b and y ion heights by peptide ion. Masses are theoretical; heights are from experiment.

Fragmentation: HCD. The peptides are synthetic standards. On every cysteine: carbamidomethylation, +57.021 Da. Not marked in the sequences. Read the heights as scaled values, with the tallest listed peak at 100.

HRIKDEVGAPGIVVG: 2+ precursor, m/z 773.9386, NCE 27
175.108   3 y2; 274.176   2 y3; 294.167   2 b2; 503.775   8 b9 2+; 535.346   2 b4; 541.334   24 y6; 552.301   4 b10 2+; 580.812   21 b11 2+; 612.372   2 y7; 637.354   74 b12 2+
650.373   6 b5; 686.888   100 b13 2+; 736.423   43 b14 2+; 779.416   2 b6; 878.484   7 b7; 935.506   3 b8; 1006.543   40 b9; 1160.617   2 b11; 1273.701   9 b12; 1372.770   3 b13

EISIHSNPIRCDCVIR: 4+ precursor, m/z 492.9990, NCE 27
175.119   5 y1; 194.139   1 y3 2+; 243.134   3 b2; 274.155   1 y4 2+; 288.203   11 y2; 387.271   7 y3; 396.871   18 y9 3+; 443.250   1 b4; 489.734   14 y7 2+; 509.582   47 y12 3+
546.276   6 y8 2+; 547.277   8 y13 3+; 576.287   100 y14 3+; 580.309   1 b5; 594.802   38 y9 2+; 613.982   4 y15 3+; 651.824   4 y10 2+; 695.340   20 y11 2+; 711.843   1 b12 2+; 763.869   13 y12 2+

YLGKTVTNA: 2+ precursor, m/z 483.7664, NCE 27
204.098   10 y2; 277.155   26 b2; 305.146   4 y3; 404.214   2 y4; 439.243   2 b8 2+; 505.262   3 y5; 563.319   2 b5; 633.357   1 y6; 662.387   5 b6; 690.378   100 y7
763.435   10 b7; 803.462   20 y8; 877.478   3 b8

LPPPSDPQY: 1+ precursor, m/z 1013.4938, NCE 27
211.144   13 b2; 308.197   6 b3; 310.140   1 y2; 405.250   1 b4; 407.193   13 y3; 492.282   2 b5; 522.219   2 y4; 607.309   54 b6; 704.361   1 b7; 706.304   6 y6
803.357   100 y7; 832.420   5 b8; 900.410   57 y8

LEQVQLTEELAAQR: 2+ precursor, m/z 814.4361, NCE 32
175.119   18 y1; 243.134   28 b2; 303.178   11 y2; 371.193   81 b3; 374.215   18 y3; 445.252   24 y4; 470.261   16 b4; 558.336   21 y5; 598.320   6 b5; 687.378   22 y6
816.421   33 y7; 917.469   100 y8; 1030.553   79 y9; 1158.611   99 y10; 1257.680   49 y11; 1385.738   7 y12

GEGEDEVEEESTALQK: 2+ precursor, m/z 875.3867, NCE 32
147.113   15 y1; 187.071   63 b2; 244.093   27 b3; 275.171   21 y2; 373.135   11 b4; 388.255   24 y3; 459.293   24 y4; 488.162   7 b5; 560.340   19 y5; 617.205   8 b6
647.372   34 y6; 716.273   9 b7; 776.415   29 y7; 905.457   47 y8; 1034.500   100 y9; 1133.568   49 y10; 1262.611   18 y11; 1377.638   28 y12; 1563.702   4 y14

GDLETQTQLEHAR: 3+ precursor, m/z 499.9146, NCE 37
173.056   16 b2; 175.119   23 y1; 192.111   4 y3 2+; 246.156   23 y2; 286.140   11 b3; 377.204   1 y6 2+; 383.215   56 y3; 415.182   2 b4; 427.728   12 y7 2+; 491.757   5 y8 2+
512.258   60 y4; 542.281   10 y9 2+; 606.802   3 y10 2+; 625.342   76 y5; 753.400   48 y6; 854.448   100 y7; 982.506   13 y8; 1083.554   7 y9

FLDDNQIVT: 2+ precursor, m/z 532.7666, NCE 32
120.066   78 y1; 219.134   33 y2; 261.160   17 b2; 376.187   10 b3; 491.214   10 b4; 605.257   24 b5; 733.315   100 b6; 846.399   22 b7